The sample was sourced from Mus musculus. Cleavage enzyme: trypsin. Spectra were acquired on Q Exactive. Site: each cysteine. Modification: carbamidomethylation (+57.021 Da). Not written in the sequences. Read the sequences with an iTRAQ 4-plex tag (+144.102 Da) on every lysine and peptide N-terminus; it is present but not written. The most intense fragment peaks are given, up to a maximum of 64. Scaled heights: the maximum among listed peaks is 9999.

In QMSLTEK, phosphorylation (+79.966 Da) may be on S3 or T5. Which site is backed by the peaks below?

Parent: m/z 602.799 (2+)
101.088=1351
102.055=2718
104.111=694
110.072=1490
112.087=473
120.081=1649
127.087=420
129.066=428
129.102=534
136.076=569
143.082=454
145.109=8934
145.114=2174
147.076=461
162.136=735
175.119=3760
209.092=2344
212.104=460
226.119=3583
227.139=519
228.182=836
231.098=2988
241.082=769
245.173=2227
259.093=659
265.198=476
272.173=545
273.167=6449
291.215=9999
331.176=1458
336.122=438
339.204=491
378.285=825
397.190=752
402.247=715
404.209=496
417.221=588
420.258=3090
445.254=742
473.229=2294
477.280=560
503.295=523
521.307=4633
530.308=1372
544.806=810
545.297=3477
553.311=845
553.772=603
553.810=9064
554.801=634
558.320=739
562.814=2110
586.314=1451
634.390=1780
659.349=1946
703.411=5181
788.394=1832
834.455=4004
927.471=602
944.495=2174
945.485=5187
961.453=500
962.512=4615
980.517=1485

It sits on S3: QMS[+79.9663]LTEK. There is a fit between y3 at 521.307 and y4 at 634.390 and S3, and none between y3 at 521.307 and y4 at 634.390 and T5.

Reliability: almost certain
Fragment ions: [(102.055, "Imm-E"), (145.109, "intact tag"), (231.098, "int. TE"), (245.173, "a1"), (273.167, "b1"), (291.215, "y1"), (402.247, "y2-H2O"), (404.209, "b2"), (420.258, "y2"), (473.229, "b3-H3PO4"), (503.295, "y3-H2O"), (521.307, "y3"), (553.810, "p-H3PO4++"), (586.314, "b4-H3PO4"), (634.390, "y4"), (703.411, "y5-H3PO4"), (834.455, "y6-H3PO4")]